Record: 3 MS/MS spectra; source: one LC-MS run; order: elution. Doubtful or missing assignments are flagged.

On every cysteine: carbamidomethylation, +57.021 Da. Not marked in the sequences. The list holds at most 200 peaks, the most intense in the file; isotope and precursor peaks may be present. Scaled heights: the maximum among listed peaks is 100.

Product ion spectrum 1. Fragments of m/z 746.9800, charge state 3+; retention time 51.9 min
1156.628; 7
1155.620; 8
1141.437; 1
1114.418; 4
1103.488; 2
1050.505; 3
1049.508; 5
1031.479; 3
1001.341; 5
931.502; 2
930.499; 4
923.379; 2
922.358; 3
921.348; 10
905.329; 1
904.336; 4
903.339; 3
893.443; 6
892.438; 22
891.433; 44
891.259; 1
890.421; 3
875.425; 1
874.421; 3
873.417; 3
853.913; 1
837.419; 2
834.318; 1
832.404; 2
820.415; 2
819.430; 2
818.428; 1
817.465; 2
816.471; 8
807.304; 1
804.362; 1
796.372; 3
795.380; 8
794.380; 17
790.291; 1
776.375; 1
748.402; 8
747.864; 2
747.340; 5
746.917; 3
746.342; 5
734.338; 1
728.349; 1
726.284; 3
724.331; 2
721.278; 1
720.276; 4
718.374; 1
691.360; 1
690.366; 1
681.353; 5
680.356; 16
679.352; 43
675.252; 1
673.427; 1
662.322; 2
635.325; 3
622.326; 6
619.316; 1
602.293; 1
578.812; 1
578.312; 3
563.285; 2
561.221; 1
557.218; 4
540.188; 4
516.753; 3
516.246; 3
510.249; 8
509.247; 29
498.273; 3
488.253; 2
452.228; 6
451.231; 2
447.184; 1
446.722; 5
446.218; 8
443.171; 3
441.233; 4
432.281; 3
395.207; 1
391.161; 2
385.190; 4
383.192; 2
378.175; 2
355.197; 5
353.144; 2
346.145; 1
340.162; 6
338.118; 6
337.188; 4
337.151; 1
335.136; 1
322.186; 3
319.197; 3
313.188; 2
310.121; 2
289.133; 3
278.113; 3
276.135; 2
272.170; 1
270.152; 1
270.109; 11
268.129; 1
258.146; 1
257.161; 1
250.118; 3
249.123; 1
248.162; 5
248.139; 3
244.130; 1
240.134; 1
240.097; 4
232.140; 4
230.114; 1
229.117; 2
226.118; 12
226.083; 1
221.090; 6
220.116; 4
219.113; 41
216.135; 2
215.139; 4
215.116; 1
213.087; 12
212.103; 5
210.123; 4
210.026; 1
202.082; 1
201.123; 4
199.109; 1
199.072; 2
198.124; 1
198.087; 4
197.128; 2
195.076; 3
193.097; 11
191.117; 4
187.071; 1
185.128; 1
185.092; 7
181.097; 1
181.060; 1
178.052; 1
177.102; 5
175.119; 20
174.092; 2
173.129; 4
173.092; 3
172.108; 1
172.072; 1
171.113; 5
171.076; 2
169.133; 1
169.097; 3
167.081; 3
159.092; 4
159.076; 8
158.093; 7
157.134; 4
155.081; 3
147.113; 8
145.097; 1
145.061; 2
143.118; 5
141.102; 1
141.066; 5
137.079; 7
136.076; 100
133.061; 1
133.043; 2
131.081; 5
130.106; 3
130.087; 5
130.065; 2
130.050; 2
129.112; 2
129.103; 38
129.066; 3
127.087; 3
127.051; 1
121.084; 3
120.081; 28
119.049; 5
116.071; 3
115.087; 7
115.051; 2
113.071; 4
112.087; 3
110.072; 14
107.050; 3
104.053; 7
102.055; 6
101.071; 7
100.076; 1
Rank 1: (+42.01)-MGM(+15.99)GNNYSGGYGTPDGLGGYGR
Est. probability: 50%
Alternatives: (+42.01)-M(+15.99)GMGNNYSGGYGTPDGLGGYGR (40%)
Neutral mass: 2237.918 Da
Ion assignments (best match): 104.053 = imm(M), 112.087 = imm(R-NH3), 129.112 = imm(R), 136.076 = imm(Y), 137.079 = imm(Y) iso1, 158.093 = y1-NH3, 175.119 = y1, 202.082 = SGG internal, 215.116 = y2-NH3, 232.140 = y2, 270.109 = PDG internal, 278.113 = GGY internal, 335.136 = GGYG internal, 378.175 = y3-NH3, 383.192 = PDGL internal, 395.207 = y3, 446.218 = y9²⁺, 446.722 = y9²⁺ iso1, 452.228 = y4, 509.247 = y5, 510.249 = y5 iso1, 516.246 = y11-H2O²⁺, 622.326 = y6, 662.322 = y7-NH3, 679.352 = y7, 680.356 = y7 iso1, 681.353 = y7 iso2, 776.375 = y8-H2O, 794.380 = y8, 795.380 = y8 iso1, 873.417 = y9-H2O, 874.421 = y9-H2O iso1, 875.425 = y9-H2O iso2, 891.433 = y9, 892.438 = y9 iso1, 893.443 = y9 iso2, 1031.479 = y11-H2O, 1049.508 = y11, 1050.505 = y11 iso1

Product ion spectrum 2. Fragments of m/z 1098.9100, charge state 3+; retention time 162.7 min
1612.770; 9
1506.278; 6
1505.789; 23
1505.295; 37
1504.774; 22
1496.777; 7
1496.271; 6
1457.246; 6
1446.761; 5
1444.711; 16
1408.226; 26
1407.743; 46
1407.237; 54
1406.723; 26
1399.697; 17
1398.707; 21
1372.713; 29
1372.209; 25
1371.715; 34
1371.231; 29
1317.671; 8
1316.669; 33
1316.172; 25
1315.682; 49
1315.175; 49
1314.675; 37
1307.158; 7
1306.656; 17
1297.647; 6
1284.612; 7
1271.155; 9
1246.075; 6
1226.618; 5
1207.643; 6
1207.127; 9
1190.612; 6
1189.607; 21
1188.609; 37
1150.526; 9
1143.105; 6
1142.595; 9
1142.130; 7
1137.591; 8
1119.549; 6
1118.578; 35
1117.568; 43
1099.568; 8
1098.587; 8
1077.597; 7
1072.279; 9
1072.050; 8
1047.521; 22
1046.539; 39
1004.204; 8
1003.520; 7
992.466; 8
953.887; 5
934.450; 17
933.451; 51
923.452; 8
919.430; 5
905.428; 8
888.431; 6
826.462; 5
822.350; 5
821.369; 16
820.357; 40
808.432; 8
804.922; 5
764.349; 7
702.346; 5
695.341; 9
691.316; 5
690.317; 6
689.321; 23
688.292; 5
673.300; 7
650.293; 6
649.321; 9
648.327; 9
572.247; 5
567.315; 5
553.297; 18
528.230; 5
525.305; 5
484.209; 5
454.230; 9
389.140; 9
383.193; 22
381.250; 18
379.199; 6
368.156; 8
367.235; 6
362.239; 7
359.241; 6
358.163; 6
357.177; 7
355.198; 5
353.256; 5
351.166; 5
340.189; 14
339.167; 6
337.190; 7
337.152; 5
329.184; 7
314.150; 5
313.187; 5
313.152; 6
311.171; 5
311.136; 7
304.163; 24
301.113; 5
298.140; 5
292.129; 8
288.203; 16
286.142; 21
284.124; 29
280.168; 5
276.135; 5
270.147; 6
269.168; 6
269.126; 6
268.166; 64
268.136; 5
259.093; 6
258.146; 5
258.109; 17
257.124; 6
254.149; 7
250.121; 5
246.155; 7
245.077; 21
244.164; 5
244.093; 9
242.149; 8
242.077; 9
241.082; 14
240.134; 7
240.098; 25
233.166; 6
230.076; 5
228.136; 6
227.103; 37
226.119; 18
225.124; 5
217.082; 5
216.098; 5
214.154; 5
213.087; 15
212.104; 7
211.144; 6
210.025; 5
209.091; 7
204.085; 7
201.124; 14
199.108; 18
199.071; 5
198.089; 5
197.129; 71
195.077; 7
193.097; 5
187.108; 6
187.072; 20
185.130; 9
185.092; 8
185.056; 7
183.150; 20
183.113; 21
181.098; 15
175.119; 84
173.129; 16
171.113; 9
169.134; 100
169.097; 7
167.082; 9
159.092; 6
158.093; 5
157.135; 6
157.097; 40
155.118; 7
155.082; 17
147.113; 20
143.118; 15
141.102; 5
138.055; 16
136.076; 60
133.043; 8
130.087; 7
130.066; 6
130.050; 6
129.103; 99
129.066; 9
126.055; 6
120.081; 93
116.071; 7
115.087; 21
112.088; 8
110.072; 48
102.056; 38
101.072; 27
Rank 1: VGEPVALSEEERLKLAQQQAALLMQQEER isolated at M+1
Est. probability: 90%
Formula: C140H237N41O48S | Neutral mass: 3293.708 Da (M+1 peak)
Ion assignments: 101.072 = imm(Q), 102.056 = imm(E), 112.088 = imm(R-NH3), 129.103 = a2, 157.097 = b2, 158.093 = y1-NH3, 175.119 = y1, 258.146 = a3, 268.166 = PVA internal, 269.168 = PVA internal iso1, 284.124 = GEP internal, 286.142 = b3, 304.163 = y2, 313.187 = LAQ internal, 355.198 = a4, 381.250 = PVAL internal, 383.193 = b4, 525.305 = a6, 553.297 = b6, 689.321 = y5, 820.357 = y6, 933.451 = y7, 934.450 = y7 iso1, 1046.539 = y8, 1077.597 = y18²⁺, 1117.568 = y9, 1118.578 = y9 iso1, 1142.130 = y19²⁺, 1188.609 = y10, 1189.607 = y10 iso1, 1190.612 = y10 iso2, 1271.155 = y21²⁺, 1314.675 = y22²⁺, 1315.175 = y22²⁺ iso1, 1315.682 = y22²⁺ iso2, 1371.231 = y23²⁺, 1406.723 = y24²⁺, 1444.711 = y12, 1496.271 = y26-NH3²⁺, 1496.777 = y26-NH3²⁺ iso1, 1504.774 = y26²⁺

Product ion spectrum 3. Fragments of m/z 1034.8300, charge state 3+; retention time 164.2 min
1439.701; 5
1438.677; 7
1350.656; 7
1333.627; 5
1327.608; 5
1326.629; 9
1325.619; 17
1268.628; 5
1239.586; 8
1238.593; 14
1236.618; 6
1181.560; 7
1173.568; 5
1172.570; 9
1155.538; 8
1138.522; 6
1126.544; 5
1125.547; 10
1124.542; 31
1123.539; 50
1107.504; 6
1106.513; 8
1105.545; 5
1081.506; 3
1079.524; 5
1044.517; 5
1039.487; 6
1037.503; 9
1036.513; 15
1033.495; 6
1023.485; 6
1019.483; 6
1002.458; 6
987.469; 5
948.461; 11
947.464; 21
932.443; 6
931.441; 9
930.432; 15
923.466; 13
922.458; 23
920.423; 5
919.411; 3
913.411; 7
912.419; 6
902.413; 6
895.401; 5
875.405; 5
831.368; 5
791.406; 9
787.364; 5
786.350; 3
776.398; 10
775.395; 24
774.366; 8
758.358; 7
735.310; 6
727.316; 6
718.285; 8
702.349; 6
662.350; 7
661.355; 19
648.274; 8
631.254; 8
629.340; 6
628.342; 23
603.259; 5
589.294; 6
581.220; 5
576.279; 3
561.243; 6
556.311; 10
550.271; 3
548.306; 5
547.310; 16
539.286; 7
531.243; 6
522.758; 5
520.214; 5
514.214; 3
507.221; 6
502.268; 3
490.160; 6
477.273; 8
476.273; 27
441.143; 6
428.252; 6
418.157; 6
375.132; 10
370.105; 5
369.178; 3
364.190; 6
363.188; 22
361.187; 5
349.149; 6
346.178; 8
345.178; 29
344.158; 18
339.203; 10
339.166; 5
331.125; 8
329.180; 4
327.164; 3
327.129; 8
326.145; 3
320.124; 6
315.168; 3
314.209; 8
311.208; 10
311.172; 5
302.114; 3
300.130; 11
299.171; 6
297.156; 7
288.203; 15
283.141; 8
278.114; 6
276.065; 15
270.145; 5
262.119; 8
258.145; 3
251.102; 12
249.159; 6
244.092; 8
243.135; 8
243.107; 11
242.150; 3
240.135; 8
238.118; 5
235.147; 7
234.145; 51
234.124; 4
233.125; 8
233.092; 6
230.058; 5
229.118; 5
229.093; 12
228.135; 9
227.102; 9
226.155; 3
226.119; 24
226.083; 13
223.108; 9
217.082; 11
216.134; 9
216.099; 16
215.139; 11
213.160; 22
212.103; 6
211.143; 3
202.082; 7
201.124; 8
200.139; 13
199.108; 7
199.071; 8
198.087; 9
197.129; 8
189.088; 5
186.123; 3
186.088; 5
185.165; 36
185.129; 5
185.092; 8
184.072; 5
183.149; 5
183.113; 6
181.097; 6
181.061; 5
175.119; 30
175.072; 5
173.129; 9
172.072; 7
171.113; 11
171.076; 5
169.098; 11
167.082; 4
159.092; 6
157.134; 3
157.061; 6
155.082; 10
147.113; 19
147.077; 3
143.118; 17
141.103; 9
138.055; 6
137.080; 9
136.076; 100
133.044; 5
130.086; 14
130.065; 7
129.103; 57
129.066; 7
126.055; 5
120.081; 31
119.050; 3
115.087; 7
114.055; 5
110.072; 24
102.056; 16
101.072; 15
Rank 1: VITNQYNNPAGLYSSENISNFNNALESK isolated at M+1
Est. probability: 85%
Formula: C134H205N37O48 | Neutral mass: 3101.468 Da (M+1 peak)
Ion assignments: 101.072 = imm(Q), 102.056 = imm(E), 120.081 = imm(F), 129.066 = AG internal, 129.103 = y1-H2O, 130.086 = y1-NH3, 136.076 = imm(Y), 137.080 = imm(Y) iso1, 141.103 = PA-CO internal, 143.118 = GL-CO internal, 147.077 = SS-CO internal, 147.113 = y1, 157.061 = SS-H2O internal, 157.134 = AL-CO internal, 169.098 = PA internal, 171.113 = GL internal, 173.129 = IS-CO internal, 175.072 = SS internal, 183.113 = IS-H2O internal, 184.072 = SN-H2O internal, 185.129 = AL internal, 185.165 = a2, 186.088 = NA internal, 189.088 = SE-CO internal, 197.129 = IT-H2O internal, 198.087 = TN-H2O internal, 199.071 = SE-H2O internal, 200.139 = NI-CO internal, 201.124 = IS internal, 202.082 = SN internal, 212.103 = NP internal, 213.160 = b2, 215.139 = IT internal, 216.099 = TN internal, 216.134 = y2-H2O, 217.082 = SE internal, 223.108 = YS-CO internal, 226.083 = EN-H2O internal, 226.119 = PAG internal, 228.135 = NI internal, 229.093 = NN internal, 233.092 = YS-H2O internal, 234.124 = NF-CO internal, 234.145 = y2, 235.147 = y2 iso1, 242.150 = AGL internal, 243.107 = NQ internal, 243.135 = LE internal, 244.092 = EN internal, 251.102 = YS internal, 262.119 = NF internal, 278.114 = YN internal, 283.141 = NPA internal, 297.156 = NIS-H2O internal, 299.171 = NAL internal, 300.130 = NNA internal, 311.172 = ITN-H2O internal, 314.209 = b3, 315.168 = NIS internal, 326.145 = NNP internal, 329.180 = ITN internal, 331.125 = SEN internal, 339.203 = PAGL internal, 344.158 = TNQ internal, 345.178 = y3-H2O, 346.178 = LYS-H2O internal, 349.149 = SNF internal, 363.188 = y3, 364.190 = LYS internal, 418.157 = SSEN internal, 428.252 = b4, 476.273 = y4, 477.273 = y4 iso1, 502.268 = PAGLY internal, 507.221 = TNQY internal, 520.214 = NQYN internal, 539.286 = b5-NH3, 547.310 = y5, 556.311 = b5, 661.355 = y6, 702.349 = b6-NH3, 775.395 = y7, 776.398 = y7 iso1, 922.458 = y8, 923.466 = y8 iso1, 930.432 = b8-NH3, 931.441 = b8-NH3 iso1, 932.443 = b8-NH3 iso2, 947.464 = b8, 948.461 = b8 iso1, 1019.483 = y9-NH3, 1036.513 = y9, 1044.517 = b9, 1106.513 = y10-NH3, 1123.539 = y10, 1124.542 = y10 iso1, 1125.547 = y10 iso2, 1126.544 = y10 iso3, 1155.538 = b11-NH3, 1172.570 = b11, 1173.568 = b11 iso1, 1236.618 = y11, 1268.628 = b12-NH3, 1333.627 = y12-NH3, 1350.656 = y12

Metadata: The material is from Homo sapiens. Digestion was done with trypsin. The spectra were recorded with HCD fragmentation.